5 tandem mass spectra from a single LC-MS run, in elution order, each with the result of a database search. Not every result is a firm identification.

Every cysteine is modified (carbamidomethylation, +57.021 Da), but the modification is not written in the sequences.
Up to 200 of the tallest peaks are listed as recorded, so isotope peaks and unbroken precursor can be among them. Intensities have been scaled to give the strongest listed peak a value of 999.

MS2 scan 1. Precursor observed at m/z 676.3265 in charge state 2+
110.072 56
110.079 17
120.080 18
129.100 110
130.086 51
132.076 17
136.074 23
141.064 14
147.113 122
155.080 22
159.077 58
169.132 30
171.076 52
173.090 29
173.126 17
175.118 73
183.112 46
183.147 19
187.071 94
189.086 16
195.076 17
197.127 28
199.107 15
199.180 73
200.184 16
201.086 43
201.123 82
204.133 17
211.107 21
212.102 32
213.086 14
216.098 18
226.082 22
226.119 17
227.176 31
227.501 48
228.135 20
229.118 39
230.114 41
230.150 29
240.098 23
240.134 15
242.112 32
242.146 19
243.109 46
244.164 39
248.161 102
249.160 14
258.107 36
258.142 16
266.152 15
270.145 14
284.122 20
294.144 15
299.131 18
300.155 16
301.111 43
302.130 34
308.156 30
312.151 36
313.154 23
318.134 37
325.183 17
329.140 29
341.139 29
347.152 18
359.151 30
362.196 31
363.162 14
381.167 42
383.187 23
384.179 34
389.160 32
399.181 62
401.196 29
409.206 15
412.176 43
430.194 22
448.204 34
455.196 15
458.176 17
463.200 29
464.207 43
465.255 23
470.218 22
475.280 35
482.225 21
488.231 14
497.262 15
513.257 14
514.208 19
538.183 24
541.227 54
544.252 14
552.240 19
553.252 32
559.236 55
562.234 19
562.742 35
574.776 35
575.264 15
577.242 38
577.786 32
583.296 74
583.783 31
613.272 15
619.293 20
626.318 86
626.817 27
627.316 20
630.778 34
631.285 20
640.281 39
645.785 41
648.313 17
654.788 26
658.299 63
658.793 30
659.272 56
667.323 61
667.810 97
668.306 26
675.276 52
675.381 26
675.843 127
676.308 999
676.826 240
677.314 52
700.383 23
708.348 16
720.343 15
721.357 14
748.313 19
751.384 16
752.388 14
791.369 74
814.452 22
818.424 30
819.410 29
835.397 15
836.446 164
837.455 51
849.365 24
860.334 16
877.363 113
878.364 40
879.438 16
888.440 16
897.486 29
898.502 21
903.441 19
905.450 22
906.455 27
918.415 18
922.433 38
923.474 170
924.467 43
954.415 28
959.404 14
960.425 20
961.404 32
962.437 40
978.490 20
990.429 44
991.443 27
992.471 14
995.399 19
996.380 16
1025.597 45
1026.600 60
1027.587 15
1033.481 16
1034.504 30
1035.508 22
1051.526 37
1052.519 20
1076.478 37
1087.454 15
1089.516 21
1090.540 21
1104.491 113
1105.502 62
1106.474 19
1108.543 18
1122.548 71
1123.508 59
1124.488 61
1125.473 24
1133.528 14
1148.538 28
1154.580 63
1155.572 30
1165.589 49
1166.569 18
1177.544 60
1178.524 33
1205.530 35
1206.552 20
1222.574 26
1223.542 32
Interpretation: GENQSPIELNTK, carrying a sodium ion in place of a proton (+21.982 Da) at an undetermined site
Confidence in the match: highly likely
Species: Bos taurus
Peak labels: y1-H2O = 129.100, y1-NH3 = 130.086, y1 = 147.113, a2 = 159.077, b2 = 187.071, y2-H2O = 230.150, y2 = 248.161, b3 = 301.111, y3 = 362.196, y4 = 475.280, y10-NH3++ = 574.776, y10++ = 583.296, y5 = 626.318, y5 13C = 627.316, p-H2O++ = 667.323, p-NH3++ = 667.810, p-NH3++ 13C = 668.306, y7-H2O = 818.424, y7-NH3 = 819.410, y7 = 836.446, y7 13C = 837.455, a8 = 849.365, b8-NH3 = 860.334, b8 = 877.363, b8 13C = 878.364, y8-H2O = 905.450, y8-NH3 = 906.455, y8 = 923.474, b9 = 990.429, y9-NH3 = 1034.504, y9-NH3 13C = 1035.508, y9 = 1051.526, b10-NH3 = 1087.454, b10 = 1104.491, b10 13C = 1105.502, y10-NH3 = 1148.538, y10 = 1165.589, a11 = 1177.544, b11 = 1205.530

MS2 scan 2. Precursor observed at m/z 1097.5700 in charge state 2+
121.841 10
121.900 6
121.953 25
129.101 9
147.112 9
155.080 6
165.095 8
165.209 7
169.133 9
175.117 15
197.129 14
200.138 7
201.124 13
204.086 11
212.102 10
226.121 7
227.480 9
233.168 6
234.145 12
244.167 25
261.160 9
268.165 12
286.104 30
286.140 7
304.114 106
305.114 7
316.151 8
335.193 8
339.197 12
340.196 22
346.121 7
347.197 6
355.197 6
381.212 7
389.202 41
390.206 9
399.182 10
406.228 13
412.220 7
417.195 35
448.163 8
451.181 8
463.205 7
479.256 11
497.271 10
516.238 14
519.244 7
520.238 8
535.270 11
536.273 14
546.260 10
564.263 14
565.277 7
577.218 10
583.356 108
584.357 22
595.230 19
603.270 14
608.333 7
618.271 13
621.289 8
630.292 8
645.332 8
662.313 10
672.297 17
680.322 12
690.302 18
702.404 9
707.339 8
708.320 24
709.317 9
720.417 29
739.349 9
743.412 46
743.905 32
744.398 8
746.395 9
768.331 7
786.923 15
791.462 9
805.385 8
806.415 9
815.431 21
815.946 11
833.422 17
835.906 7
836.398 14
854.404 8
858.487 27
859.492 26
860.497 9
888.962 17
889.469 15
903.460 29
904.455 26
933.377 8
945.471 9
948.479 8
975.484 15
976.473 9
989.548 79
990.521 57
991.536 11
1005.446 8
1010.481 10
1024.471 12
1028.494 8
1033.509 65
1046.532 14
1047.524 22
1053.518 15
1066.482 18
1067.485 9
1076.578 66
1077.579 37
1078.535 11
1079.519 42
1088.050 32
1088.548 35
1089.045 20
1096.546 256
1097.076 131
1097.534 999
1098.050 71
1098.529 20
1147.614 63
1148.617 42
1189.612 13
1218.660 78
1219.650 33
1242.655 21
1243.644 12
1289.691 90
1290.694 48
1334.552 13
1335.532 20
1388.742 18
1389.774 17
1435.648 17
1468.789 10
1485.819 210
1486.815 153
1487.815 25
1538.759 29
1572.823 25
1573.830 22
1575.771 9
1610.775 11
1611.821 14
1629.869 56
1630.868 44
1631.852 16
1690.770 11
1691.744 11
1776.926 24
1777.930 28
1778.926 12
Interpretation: TSDIFGSPVAAASPTAHPNKPK isolated at M+1
Confidence in the match: almost certain
Modifications: none
Intensity explained: 44%
Bonds covered: 17 of 21
Species: Bos taurus
Peak labels: y1-H2O = 129.101, y1 = 147.112, int PV-CO = 169.133, int PV = 197.129, int PN = 212.102, y2 = 244.167, int IF = 261.160, int PVA = 268.165, b3-H2O = 286.104, int SPT = 286.140, b3 = 304.114, b3 13C = 305.114, int SDI = 316.151, int PNK = 340.196, int SPVA = 355.197, a4 = 389.202, a4 13C = 390.206, b4-H2O = 399.182, b4 = 417.195, int PVAAAS = 497.271, a5 = 536.273, b5-H2O = 546.260, b5 = 564.263, y5 = 583.356, y5 13C = 584.357, b6-H2O = 603.270, b6 = 621.289, a7 = 680.322, b7-H2O = 690.302, b7 = 708.320, b7 13C = 709.317, y6 = 720.417, y15++ = 743.412, y16++ = 786.923, y7 = 791.462, b8 = 805.385, y17-H2O++ = 806.415, y17++ = 815.431, b18++ = 854.404, y18++ = 888.962, y18++ 13C = 889.469, b10 = 975.484, y9 = 989.548, b11-H2O = 1028.494, b11 = 1046.532, y10 = 1076.578, y10 13C = 1077.579, p-H2O++ = 1088.050, p-H2O++ 13C = 1088.548, p-H2O++ 13C2 = 1089.045, y11 = 1147.614, y11 13C = 1148.617, y12 = 1218.660, y13 = 1289.691, y13 13C = 1290.694, y14 = 1388.742, y15-NH3 = 1468.789, y15 = 1485.819, y15 13C = 1486.815, y15 13C2 = 1487.815, y16 = 1572.823, y16 13C = 1573.830, b17 = 1610.775, y17 = 1629.869, y17 13C = 1630.868, y18 = 1776.926, y18 13C = 1777.930, y18 13C2 = 1778.926

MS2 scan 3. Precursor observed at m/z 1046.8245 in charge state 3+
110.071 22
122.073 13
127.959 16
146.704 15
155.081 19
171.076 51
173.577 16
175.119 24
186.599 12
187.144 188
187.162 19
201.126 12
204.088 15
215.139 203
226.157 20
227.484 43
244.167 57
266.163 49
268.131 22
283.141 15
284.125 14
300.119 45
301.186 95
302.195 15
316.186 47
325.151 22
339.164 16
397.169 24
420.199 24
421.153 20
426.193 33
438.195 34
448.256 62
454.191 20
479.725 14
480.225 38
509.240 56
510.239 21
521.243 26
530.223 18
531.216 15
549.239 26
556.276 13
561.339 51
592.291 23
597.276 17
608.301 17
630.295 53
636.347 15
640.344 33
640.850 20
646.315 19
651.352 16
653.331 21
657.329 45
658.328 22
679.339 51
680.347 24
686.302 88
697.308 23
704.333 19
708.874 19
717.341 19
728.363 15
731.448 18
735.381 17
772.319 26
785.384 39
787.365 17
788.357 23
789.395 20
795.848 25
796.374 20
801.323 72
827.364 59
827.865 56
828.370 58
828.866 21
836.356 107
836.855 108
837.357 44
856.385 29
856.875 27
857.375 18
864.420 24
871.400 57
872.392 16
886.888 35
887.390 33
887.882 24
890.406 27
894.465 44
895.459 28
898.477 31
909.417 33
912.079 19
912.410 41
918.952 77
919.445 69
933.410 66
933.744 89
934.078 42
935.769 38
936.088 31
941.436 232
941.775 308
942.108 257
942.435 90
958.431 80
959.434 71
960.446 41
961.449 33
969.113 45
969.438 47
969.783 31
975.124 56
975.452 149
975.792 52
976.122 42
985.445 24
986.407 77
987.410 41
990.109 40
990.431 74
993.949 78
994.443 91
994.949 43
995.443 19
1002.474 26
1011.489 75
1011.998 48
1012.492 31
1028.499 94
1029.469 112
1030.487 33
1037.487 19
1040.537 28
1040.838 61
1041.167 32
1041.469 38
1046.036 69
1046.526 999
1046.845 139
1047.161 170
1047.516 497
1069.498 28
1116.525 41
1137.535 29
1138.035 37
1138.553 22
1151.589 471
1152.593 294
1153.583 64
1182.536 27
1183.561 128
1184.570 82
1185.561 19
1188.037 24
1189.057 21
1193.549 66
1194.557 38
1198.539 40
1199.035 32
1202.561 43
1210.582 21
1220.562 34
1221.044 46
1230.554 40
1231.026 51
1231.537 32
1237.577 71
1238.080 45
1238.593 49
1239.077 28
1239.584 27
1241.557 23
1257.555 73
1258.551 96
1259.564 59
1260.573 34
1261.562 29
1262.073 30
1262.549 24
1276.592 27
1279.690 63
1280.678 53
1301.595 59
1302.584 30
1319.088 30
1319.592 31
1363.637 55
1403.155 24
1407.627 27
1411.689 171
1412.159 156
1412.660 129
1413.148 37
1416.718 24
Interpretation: TLTPGGHAEHDGQPYCHKPCYGILFGPK isolated at M+1
Confidence in the match: highly likely
Modifications: only the fixed ones
Intensity explained: 33%
Bonds covered: 15 of 27
Species: Bos taurus
Peak labels: imm(H) = 110.071, a2 = 187.144, b2 = 215.139, y2 = 244.167, int GQP = 283.141, y3 = 301.186, b3 = 316.186, int PGGHA = 420.199, int PYC = 421.153, int CHK = 426.193, y4 = 448.256, int PGGHAE = 549.239, y5 = 561.339, y11++ = 640.344, y11++ 13C = 640.850, y12++ = 708.874, y7 = 731.448, b8 = 735.381, b9 = 864.420, y15++ = 918.952, y25+++ = 941.436, y25+++ 13C = 941.775, y25+++ 13C2 = 942.108, y25+++ 13C3 = 942.435, y26+++ = 975.124, y26+++ 13C = 975.452, y26+++ 13C2 = 975.792, y26+++ 13C3 = 976.122, b18-NH3++ = 985.445, b18++ = 993.949, b18++ 13C = 994.443, b18++ 13C2 = 994.949, b18++ 13C3 = 995.443, y17++ = 1011.489, y17++ 13C = 1011.998, y17++ 13C2 = 1012.492, y19++ = 1137.535, y19++ 13C = 1138.035, y10 = 1151.589, y10 13C = 1152.593, y20-NH3++ = 1193.549, y21++ = 1237.577, y21++ 13C = 1238.080, y11 = 1279.690, b13 = 1301.595, y25-NH3++ = 1403.155

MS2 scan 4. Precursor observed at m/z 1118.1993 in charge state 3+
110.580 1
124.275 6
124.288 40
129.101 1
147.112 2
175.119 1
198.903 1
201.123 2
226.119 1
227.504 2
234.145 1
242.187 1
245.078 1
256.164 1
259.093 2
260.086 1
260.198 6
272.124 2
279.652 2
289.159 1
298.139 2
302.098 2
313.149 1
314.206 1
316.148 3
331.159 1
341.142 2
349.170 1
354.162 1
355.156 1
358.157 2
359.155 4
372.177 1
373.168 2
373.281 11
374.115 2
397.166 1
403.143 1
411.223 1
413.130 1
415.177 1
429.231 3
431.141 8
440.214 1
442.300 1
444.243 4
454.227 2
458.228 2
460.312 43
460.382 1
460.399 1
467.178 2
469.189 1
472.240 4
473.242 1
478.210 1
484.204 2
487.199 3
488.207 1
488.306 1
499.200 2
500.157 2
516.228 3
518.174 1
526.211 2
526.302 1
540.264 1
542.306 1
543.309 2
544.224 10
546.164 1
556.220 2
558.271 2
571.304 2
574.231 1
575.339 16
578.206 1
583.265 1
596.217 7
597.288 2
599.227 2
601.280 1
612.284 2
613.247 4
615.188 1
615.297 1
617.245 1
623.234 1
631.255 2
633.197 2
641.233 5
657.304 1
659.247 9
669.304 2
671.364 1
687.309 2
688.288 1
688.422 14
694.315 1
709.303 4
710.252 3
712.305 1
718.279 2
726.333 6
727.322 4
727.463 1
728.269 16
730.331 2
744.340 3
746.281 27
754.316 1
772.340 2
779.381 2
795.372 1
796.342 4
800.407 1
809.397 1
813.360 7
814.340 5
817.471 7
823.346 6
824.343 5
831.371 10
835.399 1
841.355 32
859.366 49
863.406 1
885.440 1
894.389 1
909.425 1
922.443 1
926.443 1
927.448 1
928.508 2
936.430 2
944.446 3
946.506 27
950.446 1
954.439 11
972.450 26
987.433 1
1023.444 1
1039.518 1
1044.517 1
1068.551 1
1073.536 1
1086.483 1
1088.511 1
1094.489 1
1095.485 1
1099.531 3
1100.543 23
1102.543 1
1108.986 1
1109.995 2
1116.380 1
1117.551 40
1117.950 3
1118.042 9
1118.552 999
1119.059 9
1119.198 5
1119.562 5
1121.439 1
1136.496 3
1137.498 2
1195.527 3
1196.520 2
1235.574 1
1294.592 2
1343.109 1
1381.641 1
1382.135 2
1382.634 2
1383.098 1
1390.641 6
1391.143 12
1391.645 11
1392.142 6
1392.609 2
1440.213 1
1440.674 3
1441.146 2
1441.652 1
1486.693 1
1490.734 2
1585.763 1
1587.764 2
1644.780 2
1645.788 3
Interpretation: LSDGVVPSQGNIEHSADGPPVVTAEDTSLEDSK isolated at M+2
Confidence in the match: about even
Could also be: LSDGVVPSQGN[Deamidated]IEHSADGPPVVTAEDTSLEDSK isolated at M+1, less likely; LSDGVVPSQ[Deamidated]GNIEHSADGPPVVTAEDTSLEDSK isolated at M+1, less likely
The 1 Da shift has two readings: isotope or deamidation.
Species: Bos taurus
Peak labels under the best match: y1-H2O = 129.101, y1 = 147.112, b2 = 201.123, y2 = 234.145, b3-H2O = 298.139, b3 = 316.148, y3-H2O = 331.159, y3 = 349.170, b4-H2O = 355.156, b4 = 373.168, a5 = 444.243, b5-H2O = 454.227, b5 = 472.240, b5 13C = 473.242, y4 = 478.210, a6 = 543.309, b6 = 571.304, y7 = 779.381, y8 = 894.389, b10-H2O = 922.443, y19-H2O++ = 950.446, y9 = 1023.444, y10 = 1094.489, y10 13C = 1095.485, y11 = 1195.527, y11 13C = 1196.520, y12 = 1294.592, y27-H2O++ = 1381.641, y27-NH3++ = 1382.135, y27-NH3++ 13C = 1382.634, y27++ = 1390.641, y27++ 13C = 1391.143, y27++ 13C2 = 1391.645, y27++ 13C3 = 1392.142, y14 = 1490.734, y15 = 1587.764, y16 = 1644.780, y16 13C = 1645.788

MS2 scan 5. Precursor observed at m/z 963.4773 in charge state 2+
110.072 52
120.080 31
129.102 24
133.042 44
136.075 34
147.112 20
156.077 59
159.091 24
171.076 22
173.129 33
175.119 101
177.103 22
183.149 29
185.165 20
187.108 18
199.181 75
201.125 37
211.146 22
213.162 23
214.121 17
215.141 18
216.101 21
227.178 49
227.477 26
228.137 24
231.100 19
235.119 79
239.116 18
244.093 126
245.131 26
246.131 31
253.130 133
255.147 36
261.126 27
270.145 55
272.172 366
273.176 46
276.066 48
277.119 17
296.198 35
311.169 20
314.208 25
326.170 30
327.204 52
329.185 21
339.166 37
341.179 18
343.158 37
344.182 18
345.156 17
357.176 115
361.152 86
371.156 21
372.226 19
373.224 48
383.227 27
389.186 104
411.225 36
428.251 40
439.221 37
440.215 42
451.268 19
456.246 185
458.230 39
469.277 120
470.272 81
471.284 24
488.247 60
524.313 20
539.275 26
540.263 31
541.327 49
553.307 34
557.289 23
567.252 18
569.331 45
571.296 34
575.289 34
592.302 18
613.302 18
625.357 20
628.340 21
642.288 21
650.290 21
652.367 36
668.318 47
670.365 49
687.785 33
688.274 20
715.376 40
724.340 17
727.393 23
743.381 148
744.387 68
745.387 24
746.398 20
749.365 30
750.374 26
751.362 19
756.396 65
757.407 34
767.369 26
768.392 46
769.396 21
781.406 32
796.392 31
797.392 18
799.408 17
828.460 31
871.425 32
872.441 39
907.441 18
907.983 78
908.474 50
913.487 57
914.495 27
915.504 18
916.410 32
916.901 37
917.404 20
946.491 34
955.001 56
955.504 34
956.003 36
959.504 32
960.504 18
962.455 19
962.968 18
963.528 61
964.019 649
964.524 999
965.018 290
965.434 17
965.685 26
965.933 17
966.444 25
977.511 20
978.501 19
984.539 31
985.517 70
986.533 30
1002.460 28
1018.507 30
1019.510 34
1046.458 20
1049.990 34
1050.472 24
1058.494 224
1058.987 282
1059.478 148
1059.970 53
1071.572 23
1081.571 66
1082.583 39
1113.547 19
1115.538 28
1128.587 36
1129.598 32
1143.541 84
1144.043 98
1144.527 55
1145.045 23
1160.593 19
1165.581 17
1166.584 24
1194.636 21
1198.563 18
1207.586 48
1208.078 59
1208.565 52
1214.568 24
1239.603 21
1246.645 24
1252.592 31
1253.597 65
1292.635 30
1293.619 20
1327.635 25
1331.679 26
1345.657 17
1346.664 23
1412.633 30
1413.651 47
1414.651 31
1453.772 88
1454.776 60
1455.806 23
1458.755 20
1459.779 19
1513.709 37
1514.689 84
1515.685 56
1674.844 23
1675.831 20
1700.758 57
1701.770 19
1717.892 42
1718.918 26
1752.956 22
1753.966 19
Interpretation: IISVTCSFFN[Deamidated]SQAPTPR
Confidence in the match: highly likely
Modifications: deamidation on N10
Intensity explained: 16%
Bonds covered: 12 of 16
Species: Bos taurus
Peak labels: imm(F) = 120.080, imm(C(cam)) = 133.042, y1 = 175.119, a2 = 199.181, b2 = 227.178, y2-NH3 = 255.147, int APT = 270.145, y2 = 272.172, y2 13C = 273.176, b3-H2O = 296.198, b3 = 314.208, int VTC = 361.152, y3 = 373.224, y4 = 470.272, b7-H2O = 743.381, b7-H2O 13C = 744.387, b7-H2O 13C2 = 745.387, y7 = 756.396, y7 13C = 757.407, y8 = 871.425, y9 = 1018.507, y9 13C = 1019.510, y10 = 1165.581, y10 13C = 1166.584, y11 = 1252.592, y12 = 1412.633

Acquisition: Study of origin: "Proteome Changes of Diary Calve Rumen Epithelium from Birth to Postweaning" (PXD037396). This sample is of Bos taurus origin. The sample: strain: Holstein; material: rumen epithelium. Proteolysis: trypsin. Instrument used: Q Exactive HF. Fragmentation used: HCD.